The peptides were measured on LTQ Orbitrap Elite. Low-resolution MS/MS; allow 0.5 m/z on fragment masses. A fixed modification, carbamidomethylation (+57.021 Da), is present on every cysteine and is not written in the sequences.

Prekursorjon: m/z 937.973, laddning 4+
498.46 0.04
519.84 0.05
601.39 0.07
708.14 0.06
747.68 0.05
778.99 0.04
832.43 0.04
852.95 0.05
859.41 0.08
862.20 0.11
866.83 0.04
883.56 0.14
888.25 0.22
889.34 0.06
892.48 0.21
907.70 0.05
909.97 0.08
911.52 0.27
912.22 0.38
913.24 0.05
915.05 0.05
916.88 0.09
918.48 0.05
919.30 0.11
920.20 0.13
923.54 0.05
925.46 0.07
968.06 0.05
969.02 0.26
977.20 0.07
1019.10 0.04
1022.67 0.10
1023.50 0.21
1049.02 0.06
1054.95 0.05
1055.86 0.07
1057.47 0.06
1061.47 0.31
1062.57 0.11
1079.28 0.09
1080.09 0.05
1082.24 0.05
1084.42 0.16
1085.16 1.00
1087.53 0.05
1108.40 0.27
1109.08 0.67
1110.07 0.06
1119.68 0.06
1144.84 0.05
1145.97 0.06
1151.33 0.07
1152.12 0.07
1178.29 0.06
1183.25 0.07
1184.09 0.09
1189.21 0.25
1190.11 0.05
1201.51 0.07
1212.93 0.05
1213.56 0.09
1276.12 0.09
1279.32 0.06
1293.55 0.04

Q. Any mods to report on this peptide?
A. None to report.

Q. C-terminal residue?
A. Lysine, K.

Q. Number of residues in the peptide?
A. Length: 33 residues.

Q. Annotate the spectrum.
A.
y29(3+) 1108.40
y31(3+) 1189.21
a10 1023.50
y22(3+) 862.20
y24(3+) 919.30
y26(3+) 1022.67

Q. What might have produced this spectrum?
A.
* LANQAADYFGDAFKQCQYKDTLPKEVFPTLAAK [confident]

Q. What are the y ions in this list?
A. y22, y24, y26, y29 and y31.